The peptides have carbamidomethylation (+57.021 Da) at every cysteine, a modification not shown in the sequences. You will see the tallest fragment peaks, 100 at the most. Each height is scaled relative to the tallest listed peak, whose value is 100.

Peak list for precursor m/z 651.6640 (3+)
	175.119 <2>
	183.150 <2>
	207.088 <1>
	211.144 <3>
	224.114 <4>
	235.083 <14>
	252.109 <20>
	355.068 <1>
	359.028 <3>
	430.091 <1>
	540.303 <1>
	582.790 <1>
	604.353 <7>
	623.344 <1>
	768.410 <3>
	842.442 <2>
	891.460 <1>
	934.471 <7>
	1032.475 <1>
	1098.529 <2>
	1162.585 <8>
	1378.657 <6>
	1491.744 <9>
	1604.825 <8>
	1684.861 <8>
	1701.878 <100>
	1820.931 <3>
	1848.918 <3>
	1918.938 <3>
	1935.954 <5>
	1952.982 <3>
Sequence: NHPLLTDLDNTDSVSRR
Confidence: confident, 99%
Next best: none
Modifications: none
Elemental formula: C80H133N27O30
Calculated monoisotopic mass: 1951.9712 Da
Precursor error: -0.5 ppm
Taxon: Trichoplusia ni
Neutral mass: 1951.970 Da
Order taken from the database: N1-H2, T6-D7, L8-D9, N10-D12, S13-R16
Fragment matches:
  175.119 y1
  183.150 int(PL-CO)
  211.144 int(PL)
  224.114 a2
  235.083 b2-NH3
  252.109 b2
  540.303 int(PLLTD)
  604.353 y5
  842.442 y15-H2O++
  934.471 y8
  1032.475 y9-NH3
  1162.585 y10
  1378.657 y12
  1491.744 y13
  1604.825 y14
  1684.861 y15-NH3
  1701.878 y15
  1820.931 y16-H2O
  1952.982 precursor

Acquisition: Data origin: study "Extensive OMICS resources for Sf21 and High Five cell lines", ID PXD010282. The study covers Spodoptera frugiperda and Trichoplusia ni. Sample details: strain: High Five; material: cells; extract: tryptic peptides, high pH reversed-phase prefractionated; method: MaxQuant Andromeda peak list, HCD FTMS. Protein digestion was performed with trypsin. Fragment m/z values are singly charged equivalents where a charge could be assigned, and as recorded otherwise.